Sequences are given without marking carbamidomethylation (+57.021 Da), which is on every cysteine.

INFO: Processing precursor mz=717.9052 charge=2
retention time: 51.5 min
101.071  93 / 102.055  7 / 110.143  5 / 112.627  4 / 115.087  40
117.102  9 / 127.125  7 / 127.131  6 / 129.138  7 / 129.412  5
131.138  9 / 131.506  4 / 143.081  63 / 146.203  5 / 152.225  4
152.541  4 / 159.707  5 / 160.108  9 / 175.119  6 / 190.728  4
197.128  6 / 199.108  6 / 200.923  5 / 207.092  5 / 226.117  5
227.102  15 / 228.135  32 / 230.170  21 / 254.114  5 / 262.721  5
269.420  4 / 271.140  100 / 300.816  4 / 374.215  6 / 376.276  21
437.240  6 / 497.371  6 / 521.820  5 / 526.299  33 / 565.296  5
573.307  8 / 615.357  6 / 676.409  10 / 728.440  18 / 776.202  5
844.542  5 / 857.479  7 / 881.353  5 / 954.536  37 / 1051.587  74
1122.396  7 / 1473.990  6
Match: (carb)-VQLPPEIQLAQR
ID confidence: very strong, 99%
Modifications: carbamylation on the N-terminus
Backbone bonds with an ion: 9 of 11
Neutral mass: 1433.796 Da
Peaks accounted for:
175.119 → y1
374.215 → y3
615.357 → y5
728.440 → y6
857.479 → y7
954.536 → y8
1051.587 → y9
526.299 → y9^2
143.081 → b1
271.140 → b2
254.114 → b2-17
115.087 → a1
199.108 → int PE-28
227.102 → int PE
437.240 → int LPPE
565.296 → int PPEIQ
101.071 → imm. Q
102.055 → imm. E

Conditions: Organism of origin: Homo sapiens. Experimental condition: strain: U1810; material: lung cancer cell line cells; time: 32 h after transfection; method: TMT-10plex, HiRIEF, Q Exactive. Protease used: trypsin. Acquired with HCD fragmentation.